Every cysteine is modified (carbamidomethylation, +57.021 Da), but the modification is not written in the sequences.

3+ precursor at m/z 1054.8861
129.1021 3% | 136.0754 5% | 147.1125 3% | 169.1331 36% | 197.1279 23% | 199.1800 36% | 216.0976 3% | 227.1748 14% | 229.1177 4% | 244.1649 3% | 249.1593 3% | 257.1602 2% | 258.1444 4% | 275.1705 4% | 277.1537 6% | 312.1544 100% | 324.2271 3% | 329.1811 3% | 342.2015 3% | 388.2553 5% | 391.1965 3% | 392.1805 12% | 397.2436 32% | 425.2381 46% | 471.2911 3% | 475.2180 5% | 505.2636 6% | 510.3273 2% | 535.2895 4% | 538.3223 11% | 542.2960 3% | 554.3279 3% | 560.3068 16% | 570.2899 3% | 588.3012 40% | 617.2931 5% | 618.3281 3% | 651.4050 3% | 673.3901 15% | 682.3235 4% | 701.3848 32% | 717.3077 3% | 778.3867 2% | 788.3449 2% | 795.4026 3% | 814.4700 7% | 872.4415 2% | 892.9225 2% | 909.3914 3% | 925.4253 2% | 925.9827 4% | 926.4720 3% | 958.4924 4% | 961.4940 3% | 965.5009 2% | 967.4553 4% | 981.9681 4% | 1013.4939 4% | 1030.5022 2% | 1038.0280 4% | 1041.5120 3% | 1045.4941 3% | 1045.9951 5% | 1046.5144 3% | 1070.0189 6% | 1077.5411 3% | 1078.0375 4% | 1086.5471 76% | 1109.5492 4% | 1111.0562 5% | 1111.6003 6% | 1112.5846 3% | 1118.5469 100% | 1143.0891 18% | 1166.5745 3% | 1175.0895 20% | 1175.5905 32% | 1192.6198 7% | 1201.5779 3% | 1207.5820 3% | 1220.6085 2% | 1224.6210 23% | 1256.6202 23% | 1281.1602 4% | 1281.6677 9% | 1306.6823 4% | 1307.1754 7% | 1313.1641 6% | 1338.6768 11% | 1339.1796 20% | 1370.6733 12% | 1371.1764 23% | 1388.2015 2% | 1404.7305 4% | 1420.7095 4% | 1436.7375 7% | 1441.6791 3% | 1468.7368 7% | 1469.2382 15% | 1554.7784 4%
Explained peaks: 129.10 [y1-H2O+]; 136.08 [immonium Y]; 147.11 [y1+]; 199.18 [a2+]; 227.17 [b2+]; 257.16 [y2-H2O+]; 258.14 [y2-NH3+]; 275.17 [y2+]; 312.15 [int. PVD]; 324.23 [b3+]; 388.26 [y3+]; 392.18 [int. DIY]; 425.24 [int. IPVD]; 471.29 [y4-CH4SO+]; 505.26 [int. DIYL]; 510.33 [a5+]; 535.29 [y4+]; 538.32 [b5+]; 588.30 [int. PVDIY]; 618.33 [y5-CH4SO+]; 651.41 [b6+]; 682.32 [y5+]; 701.38 [int. PVDIYL]; 778.39 [y6-NH3+]; 795.40 [y6+]; 814.47 [b7+]; 925.98 [y15++]; 961.49 [y16++]; 1038.03 [y18-CH4SO++]; 1041.51 [y17++]; 1070.02 [y18++]; 1086.55 [y19-CH4SO++]; 1109.55 [y19-H2O++]; 1118.55 [y19++]; 1143.09 [y20-CH4SO++]; 1166.57 [y20-NH3++]; 1175.09 [y20++]; 1175.59 [y20++ 13C]; 1224.62 [y21-CH4SO++]; 1256.62 [y21++]; 1281.16 [y22-CH4SO++]; 1281.67 [y22-CH4SO++ 13C]; 1313.16 [y22++]; 1338.68 [y23-CH4SO++]; 1339.18 [y23-CH4SO++ 13C]; 1370.67 [y23++]; 1371.18 [y23++ 13C]; 1388.20 [b24++]; 1436.74 [y12-CH4SO+]; 1468.74 [y25++]; 1469.24 [y25++ 13C]
Hits: {"IIPVDIYLPGCAPRPETLQYALM(ox)M(ox)LQK": "99%"}
Calculated monoisotopic mass: 3161.6327 Da
Error: +1.2 ppm
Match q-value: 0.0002
Order not shown by the fragments: P13-A21

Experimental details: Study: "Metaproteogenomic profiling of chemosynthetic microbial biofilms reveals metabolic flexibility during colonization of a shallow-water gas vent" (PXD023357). Experimental condition: organism: microbial mat metagenome (Epsilon- and Gammaproteobacteria); material: filamentous microbial biofilm; setting: shallow-water marine gas vent, about 3 m depth; extract: total protein, Laemmli buffer and urea, in-gel trypsin digest; method: label-free nanoLC-MS/MS, C18, Q Exactive HF, data-dependent acquisition. The peptides come from proteins digested with trypsin.